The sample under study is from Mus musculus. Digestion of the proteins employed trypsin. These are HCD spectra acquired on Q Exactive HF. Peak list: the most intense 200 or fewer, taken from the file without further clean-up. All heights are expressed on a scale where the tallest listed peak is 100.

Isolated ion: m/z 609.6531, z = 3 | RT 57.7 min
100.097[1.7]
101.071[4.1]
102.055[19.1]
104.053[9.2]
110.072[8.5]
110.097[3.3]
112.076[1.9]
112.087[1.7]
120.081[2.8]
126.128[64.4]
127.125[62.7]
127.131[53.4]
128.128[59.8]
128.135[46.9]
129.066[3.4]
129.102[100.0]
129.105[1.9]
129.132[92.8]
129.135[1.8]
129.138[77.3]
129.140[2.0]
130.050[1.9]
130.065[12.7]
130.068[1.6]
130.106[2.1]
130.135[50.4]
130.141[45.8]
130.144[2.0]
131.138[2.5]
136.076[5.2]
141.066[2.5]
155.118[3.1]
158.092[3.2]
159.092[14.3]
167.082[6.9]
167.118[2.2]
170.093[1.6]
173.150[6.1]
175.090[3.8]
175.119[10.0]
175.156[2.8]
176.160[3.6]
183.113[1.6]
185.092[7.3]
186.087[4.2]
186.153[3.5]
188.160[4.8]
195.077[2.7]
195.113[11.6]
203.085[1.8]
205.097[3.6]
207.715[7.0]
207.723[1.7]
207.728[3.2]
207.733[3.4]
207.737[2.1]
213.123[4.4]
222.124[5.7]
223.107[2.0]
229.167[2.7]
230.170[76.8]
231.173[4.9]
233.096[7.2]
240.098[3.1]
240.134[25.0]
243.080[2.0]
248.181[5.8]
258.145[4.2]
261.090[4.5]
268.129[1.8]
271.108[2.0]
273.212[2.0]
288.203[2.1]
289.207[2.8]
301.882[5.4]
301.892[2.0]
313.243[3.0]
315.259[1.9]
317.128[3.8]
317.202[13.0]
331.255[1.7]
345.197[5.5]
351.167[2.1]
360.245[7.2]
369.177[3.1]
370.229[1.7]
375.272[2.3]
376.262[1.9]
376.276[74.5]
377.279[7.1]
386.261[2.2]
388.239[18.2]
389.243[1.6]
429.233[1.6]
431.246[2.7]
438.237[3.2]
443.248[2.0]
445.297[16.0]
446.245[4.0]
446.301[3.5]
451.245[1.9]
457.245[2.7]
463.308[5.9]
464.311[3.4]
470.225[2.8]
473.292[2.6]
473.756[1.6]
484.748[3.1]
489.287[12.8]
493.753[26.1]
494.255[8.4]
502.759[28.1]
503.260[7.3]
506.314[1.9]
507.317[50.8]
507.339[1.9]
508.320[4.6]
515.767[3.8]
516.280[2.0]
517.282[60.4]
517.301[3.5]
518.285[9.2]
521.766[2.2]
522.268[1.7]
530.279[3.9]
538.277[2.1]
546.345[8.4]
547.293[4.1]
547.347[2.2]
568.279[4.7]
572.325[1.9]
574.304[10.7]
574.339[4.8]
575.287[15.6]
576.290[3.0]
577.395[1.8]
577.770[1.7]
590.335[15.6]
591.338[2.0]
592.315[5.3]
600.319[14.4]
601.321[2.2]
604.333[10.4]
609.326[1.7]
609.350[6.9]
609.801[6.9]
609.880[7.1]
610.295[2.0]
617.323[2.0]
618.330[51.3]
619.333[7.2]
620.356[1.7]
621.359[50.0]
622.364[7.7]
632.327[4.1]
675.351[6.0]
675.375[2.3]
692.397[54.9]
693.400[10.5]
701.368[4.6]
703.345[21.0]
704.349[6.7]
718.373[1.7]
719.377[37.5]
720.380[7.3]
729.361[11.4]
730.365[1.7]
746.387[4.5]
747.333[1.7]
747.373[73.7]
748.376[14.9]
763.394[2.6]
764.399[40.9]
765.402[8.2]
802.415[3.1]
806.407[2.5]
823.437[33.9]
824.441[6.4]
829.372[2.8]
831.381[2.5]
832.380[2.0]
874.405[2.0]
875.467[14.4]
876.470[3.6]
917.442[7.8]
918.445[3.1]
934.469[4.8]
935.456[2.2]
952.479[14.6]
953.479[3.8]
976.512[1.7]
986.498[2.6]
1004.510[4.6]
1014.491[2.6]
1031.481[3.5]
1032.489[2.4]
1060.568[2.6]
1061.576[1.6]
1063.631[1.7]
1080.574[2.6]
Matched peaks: y1 +K(+229.16) = 376.28, y2 +M = 507.32, y3 +N = 621.36, y4 +A = 692.40, y5 +M = 823.44, y6 +E = 952.48, b6 = 875.47, b6++ = 438.24, b7 +E = 1004.51, b7++ = 502.76, b8++ +M = 568.28, y3-NH3 = 604.33, y4-NH3 = 675.38, y5-NH3 = 806.41, y6-H2O = 934.47, y6-NH3 = 935.46, b2-H2O = 141.07, b6-H2O++ = 429.23, b7-H2O = 986.50, b7-H2O++ = 493.75, a7 = 976.51, internal MAN = 317.13, immonium E = 102.06, immonium M = 104.05, intact tag = 230.17, reporter ion = 126.13, reporter ion = 127.13, reporter ion = 127.13, reporter ion = 128.13, reporter ion = 128.14, reporter ion = 129.13, reporter ion = 129.14, reporter ion = 129.14, reporter ion = 129.14, reporter ion = 130.14, reporter ion = 130.14, reporter ion = 130.14, reporter ion = 131.14, intact tag M+1 = 231.17, y1 M+1 = 377.28, b7-H2O++ M+1 = 494.26, b7++ M+1 = 503.26, y2 M+1 = 508.32, y3 M+1 = 622.36, y4 M+1 = 693.40, y5 M+1 = 824.44, b6 M+1 = 876.47, y6 M+1 = 953.48
Candidates, best first:
#1 SAETEK(+229.16)EMANMK(+229.16), 99%
PTMs: a TMT 6/10/11-plex tag on K6 and a TMT 6/10/11-plex tag on K12; Theoretical neutral mass: 1825.9320 Da; Share of listed intensity explained: 52%; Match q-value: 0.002; Order taken from the database: S1-K6